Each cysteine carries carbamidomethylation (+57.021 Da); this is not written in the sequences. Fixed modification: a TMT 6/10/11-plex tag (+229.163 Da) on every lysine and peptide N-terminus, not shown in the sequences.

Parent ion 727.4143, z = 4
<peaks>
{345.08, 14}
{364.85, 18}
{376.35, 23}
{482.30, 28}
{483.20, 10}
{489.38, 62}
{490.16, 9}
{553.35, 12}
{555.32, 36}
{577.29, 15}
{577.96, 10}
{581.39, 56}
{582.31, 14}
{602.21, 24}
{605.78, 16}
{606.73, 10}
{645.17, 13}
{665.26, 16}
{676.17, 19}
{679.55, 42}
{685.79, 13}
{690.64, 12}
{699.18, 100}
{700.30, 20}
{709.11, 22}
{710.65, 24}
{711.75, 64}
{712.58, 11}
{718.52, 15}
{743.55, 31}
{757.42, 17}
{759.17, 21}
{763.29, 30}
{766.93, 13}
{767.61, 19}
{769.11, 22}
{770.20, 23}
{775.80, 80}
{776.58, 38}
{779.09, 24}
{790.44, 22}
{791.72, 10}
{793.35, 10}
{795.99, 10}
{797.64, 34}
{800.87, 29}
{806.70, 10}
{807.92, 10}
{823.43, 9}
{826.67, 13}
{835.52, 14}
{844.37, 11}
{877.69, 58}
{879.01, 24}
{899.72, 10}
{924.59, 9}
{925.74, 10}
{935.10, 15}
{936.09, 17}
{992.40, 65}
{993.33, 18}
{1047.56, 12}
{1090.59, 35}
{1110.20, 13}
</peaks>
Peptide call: DHVFPVNDGFQALQGIIHSILK
Match confidence: firm
Modifications: only the fixed ones
Formula: C129[13C]8H214N32[15N]2O35
Protein match: Anthrax toxin receptor 1 (ANTXR1, Q9H6X2)
Neutral mass: 2905.628 Da
Labelled peaks:
* 376.35 = y1
* 489.38 = y2
* 826.67 = y5
* 555.32 = y8(2+)
* 676.17 = y10(2+)
* 711.75 = y11(2+)
* 775.80 = y12(2+)
* 877.69 = y14(2+)
* 935.10 = y15(2+)
* 992.40 = y16(2+)
* 1090.59 = y18(2+)
* 482.30 = b2
* 581.39 = b3
* 364.85 = b4(2+)
* 924.59 = b6
* 577.29 = b8(2+)
* 679.55 = b10(2+)
* 743.55 = b11(2+)
* 779.09 = b12(2+)
* 835.52 = b13(2+)
* 899.72 = b14(2+)
* 553.35 = a3
* 483.20 = b2 isotope
* 582.31 = b3 isotope

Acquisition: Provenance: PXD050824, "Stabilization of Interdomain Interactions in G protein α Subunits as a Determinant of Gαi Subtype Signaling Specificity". Organism(s): Homo sapiens. Proximity-labeling proteomics compared the interaction partners of the closely related G protein subunits Gαi1 and Gαi2 to explain why Gαi1 engages targets such as PDZ-RhoGEF more strongly. Labeled proteins were digested on bead, multiplexed with TMT 11-plex and fractionated, so each run mixes all conditions. The protease here was trypsin. MS instrument: Orbitrap Fusion | fragmentation: CID. Fragment m/z values are accurate only to about 0.5.